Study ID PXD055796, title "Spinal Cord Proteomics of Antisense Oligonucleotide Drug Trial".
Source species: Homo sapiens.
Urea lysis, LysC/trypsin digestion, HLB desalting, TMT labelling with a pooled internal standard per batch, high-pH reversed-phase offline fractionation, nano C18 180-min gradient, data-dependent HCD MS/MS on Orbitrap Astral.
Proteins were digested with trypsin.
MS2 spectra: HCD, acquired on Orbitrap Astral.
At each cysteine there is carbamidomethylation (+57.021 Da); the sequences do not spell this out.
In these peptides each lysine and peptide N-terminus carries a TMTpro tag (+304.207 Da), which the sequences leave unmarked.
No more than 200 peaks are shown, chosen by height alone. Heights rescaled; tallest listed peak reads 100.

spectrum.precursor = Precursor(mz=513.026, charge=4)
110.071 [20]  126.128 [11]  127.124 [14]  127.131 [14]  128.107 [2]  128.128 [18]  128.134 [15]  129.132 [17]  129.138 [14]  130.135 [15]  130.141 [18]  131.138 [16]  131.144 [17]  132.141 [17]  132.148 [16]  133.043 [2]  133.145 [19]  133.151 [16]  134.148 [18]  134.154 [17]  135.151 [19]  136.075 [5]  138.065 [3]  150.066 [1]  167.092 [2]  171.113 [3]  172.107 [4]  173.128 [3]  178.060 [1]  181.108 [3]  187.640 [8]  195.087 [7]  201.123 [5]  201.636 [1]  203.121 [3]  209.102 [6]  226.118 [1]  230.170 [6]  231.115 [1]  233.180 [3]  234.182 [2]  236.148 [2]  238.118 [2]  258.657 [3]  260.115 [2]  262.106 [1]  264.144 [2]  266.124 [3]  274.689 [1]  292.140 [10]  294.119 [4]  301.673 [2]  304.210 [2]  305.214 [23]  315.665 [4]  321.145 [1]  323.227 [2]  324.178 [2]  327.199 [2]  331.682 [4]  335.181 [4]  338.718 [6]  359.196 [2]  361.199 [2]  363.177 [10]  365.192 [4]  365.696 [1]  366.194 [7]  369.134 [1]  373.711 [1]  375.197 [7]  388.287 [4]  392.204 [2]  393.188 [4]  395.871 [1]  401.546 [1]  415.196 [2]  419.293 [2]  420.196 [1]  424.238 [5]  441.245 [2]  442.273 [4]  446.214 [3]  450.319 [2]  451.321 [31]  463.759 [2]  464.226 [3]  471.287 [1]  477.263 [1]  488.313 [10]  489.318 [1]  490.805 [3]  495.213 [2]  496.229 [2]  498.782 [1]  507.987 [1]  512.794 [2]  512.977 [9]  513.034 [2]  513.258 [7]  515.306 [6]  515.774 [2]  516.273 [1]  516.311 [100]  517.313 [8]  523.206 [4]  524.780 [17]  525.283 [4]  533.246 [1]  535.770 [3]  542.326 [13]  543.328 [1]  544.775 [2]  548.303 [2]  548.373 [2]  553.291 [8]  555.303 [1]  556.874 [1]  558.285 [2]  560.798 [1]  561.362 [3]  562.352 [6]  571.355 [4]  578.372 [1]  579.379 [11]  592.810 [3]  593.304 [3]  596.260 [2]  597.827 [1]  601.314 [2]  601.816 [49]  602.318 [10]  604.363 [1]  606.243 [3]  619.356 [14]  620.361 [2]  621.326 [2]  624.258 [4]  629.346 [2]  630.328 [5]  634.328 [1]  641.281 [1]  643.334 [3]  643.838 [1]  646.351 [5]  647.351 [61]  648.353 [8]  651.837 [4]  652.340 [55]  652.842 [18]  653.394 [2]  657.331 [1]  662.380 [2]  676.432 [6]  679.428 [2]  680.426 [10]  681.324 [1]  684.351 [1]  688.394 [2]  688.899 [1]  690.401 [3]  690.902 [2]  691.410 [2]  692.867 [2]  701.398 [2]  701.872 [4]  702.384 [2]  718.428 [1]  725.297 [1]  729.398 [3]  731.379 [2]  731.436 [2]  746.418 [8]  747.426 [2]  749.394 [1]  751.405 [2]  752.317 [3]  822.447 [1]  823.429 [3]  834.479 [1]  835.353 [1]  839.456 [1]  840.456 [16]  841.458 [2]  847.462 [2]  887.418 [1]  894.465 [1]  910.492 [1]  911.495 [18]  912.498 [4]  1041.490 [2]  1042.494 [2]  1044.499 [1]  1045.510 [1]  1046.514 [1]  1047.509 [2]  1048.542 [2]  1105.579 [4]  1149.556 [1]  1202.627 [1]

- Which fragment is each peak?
  516.311 is b2, 647.351 is b3, 652.340 is y9++, 601.816 is y8++, 451.321 is y1, 305.214 is tag ion, 110.071 is imm(H), 135.151 is reporter ion, 133.145 is reporter ion, 130.141 is reporter ion, 911.495 is y5, 134.148 is reporter ion, 128.128 is reporter ion, 652.842 is y9++ iso1, 129.132 is reporter ion, 131.144 is reporter ion, 134.154 is reporter ion, 132.141 is reporter ion, 524.780 is y6++, 133.151 is reporter ion, 131.138 is reporter ion, 840.456 is y4, 132.148 is reporter ion, 128.134 is reporter ion, 130.135 is reporter ion, 127.124 is reporter ion, 129.138 is reporter ion, 619.356 is a3, 127.131 is reporter ion, 579.379 is y2, 126.128 is reporter ion, 363.177 is int(PGHA), 292.140 is int(PGH), 680.426 is y3, 602.318 is y8++ iso1, 488.313 is a2, 553.291 is y7++, 517.313 is b2 iso1, 746.418 is b4, 648.353 is b3 iso1, 195.087 is int(GH), 209.102 is int(HA), 562.352 is y2-NH3, 201.123 is int(VT), 630.328 is b3-NH3, 701.872 is y10++, 624.258 is int(PGHACT), 523.206 is int(PGHAC), 525.283 is y6++ iso1, 1105.579 is y7, 393.188 is int(TPGH), 912.498 is y5 iso1, 593.304 is y8-NH3++, 203.121 is int(MV-CO), 643.334 is y9-H2O++, 266.124 is int(GHA), 173.128 is int(VT-CO), 592.810 is y8-H2O++, 823.429 is y4-NH3, 181.108 is int(HA-CO), 729.398 is b4-NH3, 841.458 is y4 iso1, 167.092 is int(GH-CO), 629.346 is b3-H2O, 692.867 is y10-H2O++, 515.774 is y6-H2O++, 620.361 is a3 iso1, 847.462 is b5, 544.775 is y7-NH3++, 747.426 is b4 iso1, 133.043 is imm(C(cam)), 643.838 is y9-H2O++ iso1, 560.798 is b8-H2O++, 894.465 is y5-NH3, 489.318 is a2 iso1, 516.273 is y6-H2O++ iso1, 822.447 is y4-H2O, 1202.627 is y8, 231.115 is int(MV), 718.428 is a4, 401.546 is y8+++, 369.134 is int(HAC)

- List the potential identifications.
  {"PNMVTPGHACTQK": "almost certain"}